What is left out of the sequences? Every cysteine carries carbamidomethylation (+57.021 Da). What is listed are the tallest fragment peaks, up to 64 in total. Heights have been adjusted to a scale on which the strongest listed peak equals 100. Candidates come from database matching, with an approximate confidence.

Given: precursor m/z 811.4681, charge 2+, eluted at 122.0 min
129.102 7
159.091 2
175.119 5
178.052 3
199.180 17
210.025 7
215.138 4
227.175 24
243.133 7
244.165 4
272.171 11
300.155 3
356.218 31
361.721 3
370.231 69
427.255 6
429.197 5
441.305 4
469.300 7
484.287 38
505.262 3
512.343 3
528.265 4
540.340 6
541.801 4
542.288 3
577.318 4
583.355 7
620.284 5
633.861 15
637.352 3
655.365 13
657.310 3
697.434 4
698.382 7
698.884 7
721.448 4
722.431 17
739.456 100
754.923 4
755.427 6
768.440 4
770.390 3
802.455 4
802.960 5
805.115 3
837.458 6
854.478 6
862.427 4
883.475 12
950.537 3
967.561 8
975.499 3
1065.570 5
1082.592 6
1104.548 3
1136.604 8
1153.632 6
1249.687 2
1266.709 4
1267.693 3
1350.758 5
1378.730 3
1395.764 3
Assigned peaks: 175.12 y1 | 272.17 y2 | 739.46 y6 | 854.48 y7 | 967.56 y8 | 484.29 y8++ | 1082.59 y9 | 541.80 y9++ | 1153.63 y10 | 577.32 y10++ | 1266.71 y11 | 633.86 y11++ | 1395.76 y12 | 698.38 y12++ | 754.92 y13++ | 227.18 b2 | 356.22 b3 | 469.30 b4 | 540.34 b5 | 655.37 b6 | 883.48 b8 | 1350.76 b12 | 721.45 y6-H2O | 722.43 y6-NH3 | 837.46 y7-NH3 | 950.54 y8-NH3 | 1065.57 y9-NH3 | 1136.60 y10-NH3 | 1249.69 y11-NH3 | 1378.73 y12-NH3 | 637.35 b6-H2O | 199.18 a2 | 441.31 a4 | 512.34 a5 | 802.46 precursor-H2O++ | 802.96 precursor-NH3++ | 215.14 internal TL | 243.13 internal LE | 300.16 internal LAD | 427.26 internal LELA | 429.20 internal ELAD | 698.88 y12++ isotope | 755.43 y13++ isotope
Call: LLELADIDPTLRPR, 0.99
Formula: C72H124N20O22; Theoretical neutral mass: 1620.9199 Da; Share of listed intensity explained: 75%; Bond coverage: 10 of 13; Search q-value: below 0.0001; Protein match: Dimethyladenosine transferase 1, mitochondrial (TFB1M, Q8WVM0); Position in protein: 280-293; Measured neutral mass: 1620.922 Da; Order not fixed by the main ion series: P9-R12

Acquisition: The study covers Homo sapiens and Mus musculus. Digested with trypsin. Instrument of acquisition: Q Exactive.